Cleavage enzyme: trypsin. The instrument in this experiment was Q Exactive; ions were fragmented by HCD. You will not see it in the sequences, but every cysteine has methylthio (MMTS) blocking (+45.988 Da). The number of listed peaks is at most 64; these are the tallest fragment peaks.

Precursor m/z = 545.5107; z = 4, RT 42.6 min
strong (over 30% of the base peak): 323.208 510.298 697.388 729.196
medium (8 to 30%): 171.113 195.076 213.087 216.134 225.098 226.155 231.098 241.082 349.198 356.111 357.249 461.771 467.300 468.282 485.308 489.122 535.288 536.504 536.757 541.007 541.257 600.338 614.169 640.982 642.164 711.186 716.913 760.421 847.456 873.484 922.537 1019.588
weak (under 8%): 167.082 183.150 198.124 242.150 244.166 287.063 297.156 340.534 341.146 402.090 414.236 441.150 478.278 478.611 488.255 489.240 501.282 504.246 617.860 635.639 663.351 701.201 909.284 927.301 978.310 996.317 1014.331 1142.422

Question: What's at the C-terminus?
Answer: K (lysine).

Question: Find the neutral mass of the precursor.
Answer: 2178.014 Da, i.e. (m/z − 1.00728) × 4.

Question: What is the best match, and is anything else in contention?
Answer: EEDCHSPTSKPPKPDQPLK
Confidence: 0.99

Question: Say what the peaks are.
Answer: 198.124 SK-H2O internal; 213.087 PD internal; 216.134 SK internal; 225.098 HS internal; 226.155 KP internal; 231.098 a2; 241.082 b2-H2O; 287.063 CH internal; 323.208 KPP internal; 340.534 y9+++; 341.146 PDQ internal; 349.198 y6++; 356.111 b3-H2O; 357.249 y3; 402.090 DCH internal; 414.236 PTSK internal; 461.771 y8++; 467.300 y4-H2O; 468.282 y4-NH3; 478.278 y13+++; 478.611 y13+++ 13C; 485.308 y4; 489.122 DCHS internal; 510.298 y9++; 535.288 PPKPD internal; 541.007 prec-H2O++++; 541.257 prec-NH3++++; 600.338 y5; 617.860 y11++; 640.982 y17+++; 642.164 b5-H2O; 697.388 y6; 716.913 y13++; 729.196 b6-H2O; 760.421 y14++; 922.537 y8; 927.301 b8-H2O; 1014.331 b9-H2O; 1019.588 y9; 1142.422 b10-H2O

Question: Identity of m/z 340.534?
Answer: The ion at m/z 340.534 is y9+++, corresponding to the last 9 residues (PPKPDQPLK), charge 3+.

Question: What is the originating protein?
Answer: Eukaryotic translation initiation factor 4B (EIF4B, P23588), residues 454 to 472.

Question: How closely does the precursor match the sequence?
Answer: Since the calculated m/z is 545.5094, the error works out to +2.4 ppm.